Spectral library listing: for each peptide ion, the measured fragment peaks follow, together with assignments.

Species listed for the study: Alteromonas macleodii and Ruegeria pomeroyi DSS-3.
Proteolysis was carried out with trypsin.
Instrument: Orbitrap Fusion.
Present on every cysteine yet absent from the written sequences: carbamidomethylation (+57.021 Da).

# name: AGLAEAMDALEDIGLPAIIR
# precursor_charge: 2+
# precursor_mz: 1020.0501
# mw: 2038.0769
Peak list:
169.10 -> 7 "internal PA"
169.13 -> 7
171.11 -> 13 "internal GL"
173.09 -> 7 "internal AE-CO"
175.12 -> 36 "y1"
183.15 -> 16 "internal LP-CO"
197.13 -> 18
201.09 -> 8 "internal AE"
211.14 -> 16 "internal LP"
242.15 -> 54 "b3"
272.12 -> 13 "internal AEA"
285.19 -> 11 "a4"
288.20 -> 15 "y2"
310.22 -> 9
311.54 -> 9
313.19 -> 18 "b4"
339.20 -> 11 "internal GLPA"
397.21 -> 12
424.22 -> 12 "b5-H2O"
442.23 -> 15 "b5"
513.27 -> 15 "b6"
569.37 -> 100 "y5"
739.48 -> 61 "y7"
852.56 -> 44 "y8"
967.59 -> 46 "y9"
1040.64 -> 17
1096.64 -> 61 "y10"
1209.72 -> 50 "y11"
1280.75 -> 42 "y12"
1395.78 -> 53 "y13"
1526.83 -> 27 "y14"
1597.86 -> 26 "y15"
1598.87 -> 49 "y15 isotope"
END
Estimated confidence: 99%

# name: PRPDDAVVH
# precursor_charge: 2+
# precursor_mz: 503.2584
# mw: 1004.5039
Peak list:
156.08 -> 100 "y1"
157.11 -> 2
158.09 -> 2
175.12 -> 26
195.11 -> 3
197.13 -> 3
211.16 -> 3
237.13 -> 6 "b2-NH3"
253.09 -> 3
254.16 -> 13 "b2"
255.14 -> 18 "y2"
326.66 -> 3 "b6^2"
387.16 -> 3
427.24 -> 4
466.24 -> 10 "b4"
470.27 -> 22
494.24 -> 14
535.23 -> 13
581.27 -> 16 "b5"
627.29 -> 4
652.30 -> 24 "b6"
723.38 -> 21 "a7"
751.37 -> 43 "b7"
822.45 -> 20 "a8"
830.38 -> 6
848.39 -> 4
850.45 -> 30 "b8"
END
Estimated confidence: 99%